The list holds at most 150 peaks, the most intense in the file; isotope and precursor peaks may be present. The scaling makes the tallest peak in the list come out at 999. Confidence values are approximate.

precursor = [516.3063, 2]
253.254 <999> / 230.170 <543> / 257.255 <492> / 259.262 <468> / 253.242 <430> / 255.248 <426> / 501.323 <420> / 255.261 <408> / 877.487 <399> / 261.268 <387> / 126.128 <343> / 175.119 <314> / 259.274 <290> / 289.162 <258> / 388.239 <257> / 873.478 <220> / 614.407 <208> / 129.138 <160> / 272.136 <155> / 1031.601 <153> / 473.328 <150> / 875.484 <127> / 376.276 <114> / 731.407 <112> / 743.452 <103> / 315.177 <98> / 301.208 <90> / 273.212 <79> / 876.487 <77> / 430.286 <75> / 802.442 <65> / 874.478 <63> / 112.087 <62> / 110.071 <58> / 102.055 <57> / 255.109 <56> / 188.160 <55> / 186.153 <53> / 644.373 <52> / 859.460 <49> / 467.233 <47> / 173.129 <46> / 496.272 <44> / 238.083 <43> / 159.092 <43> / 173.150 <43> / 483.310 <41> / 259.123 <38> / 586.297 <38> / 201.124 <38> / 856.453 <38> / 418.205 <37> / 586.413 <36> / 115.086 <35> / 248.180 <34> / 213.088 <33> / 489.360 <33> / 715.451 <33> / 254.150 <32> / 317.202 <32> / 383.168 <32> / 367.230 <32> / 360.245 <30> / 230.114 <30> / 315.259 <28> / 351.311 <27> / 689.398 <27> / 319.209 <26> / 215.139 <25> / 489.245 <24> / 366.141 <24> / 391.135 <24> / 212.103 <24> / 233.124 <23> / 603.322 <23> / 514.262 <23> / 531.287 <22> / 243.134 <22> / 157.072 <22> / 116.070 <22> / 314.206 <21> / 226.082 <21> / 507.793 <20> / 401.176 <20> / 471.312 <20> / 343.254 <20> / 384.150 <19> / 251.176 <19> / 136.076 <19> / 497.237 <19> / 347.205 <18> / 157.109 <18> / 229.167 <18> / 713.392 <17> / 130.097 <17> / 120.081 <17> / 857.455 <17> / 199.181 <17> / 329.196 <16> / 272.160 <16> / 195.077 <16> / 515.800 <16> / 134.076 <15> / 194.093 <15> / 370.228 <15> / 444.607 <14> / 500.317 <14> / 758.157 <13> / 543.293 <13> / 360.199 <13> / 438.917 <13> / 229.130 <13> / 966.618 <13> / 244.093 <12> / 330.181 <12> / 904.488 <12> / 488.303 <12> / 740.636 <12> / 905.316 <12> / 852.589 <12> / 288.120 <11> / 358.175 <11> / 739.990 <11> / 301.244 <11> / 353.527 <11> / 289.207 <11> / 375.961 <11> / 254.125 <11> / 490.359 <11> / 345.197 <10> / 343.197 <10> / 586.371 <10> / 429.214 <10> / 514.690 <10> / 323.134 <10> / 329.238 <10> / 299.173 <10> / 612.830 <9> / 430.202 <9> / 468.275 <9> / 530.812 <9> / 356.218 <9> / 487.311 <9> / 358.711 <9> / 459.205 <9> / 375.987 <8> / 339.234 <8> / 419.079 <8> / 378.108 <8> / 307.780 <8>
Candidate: (tmt)-ASLLENR 98%
Mods: a TMT 6/10/11-plex tag on the N-terminus; Formula: C41[13C]4H79N12[15N]O14; Theoretical neutral mass: 1030.5974 Da; Precursor mass error: +0.6 ppm; Matched intensity: 35%; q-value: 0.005; Protein: Bromodomain adjacent to zinc finger domain protein 1A (MGAL_10B042218, A0A8B6GMW3); Residues: 905-911; Taxon: Mytilus galloprovincialis; Residues whose order the peaks leave open: none
Interpreted peaks: 175.119 y1 | 289.162 y2 | 418.205 y3 | 531.287 y4 | 644.373 y5 | 731.407 y6 | 301.208 b1 | 388.239 b2 | 501.323 b3 | 614.407 b4 | 743.452 b5 | 157.109 y1-H2O | 272.136 y2-NH3 | 401.176 y3-NH3 | 514.262 y4-NH3 | 713.392 y6-H2O | 370.228 b2-H2O | 483.310 b3-H2O | 273.212 a1 | 360.245 a2 | 473.328 a3 | 586.413 a4 | 715.451 a5 | 507.793 parent-NH3 2+ | 1031.601 parent | 314.206 int. SLL | 356.218 int. LLE | 102.055 imm E | 112.087 imm R-NH3 | 230.170 cleaved tag | 126.128 reporter | 129.138 reporter

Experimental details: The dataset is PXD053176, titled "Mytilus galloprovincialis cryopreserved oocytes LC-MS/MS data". The material is from Mytilus galloprovincialis. Sample details: material: oocytes; multiplexed conditions: seawater control, DMSO 1.5 M, ethylene glycol 1.5 M, each cryoprotectant with flash freezing or monitored slow freezing; fraction: 4. The proteins had been digested by trypsin. Mass spectrometer: LTQ Orbitrap Elite.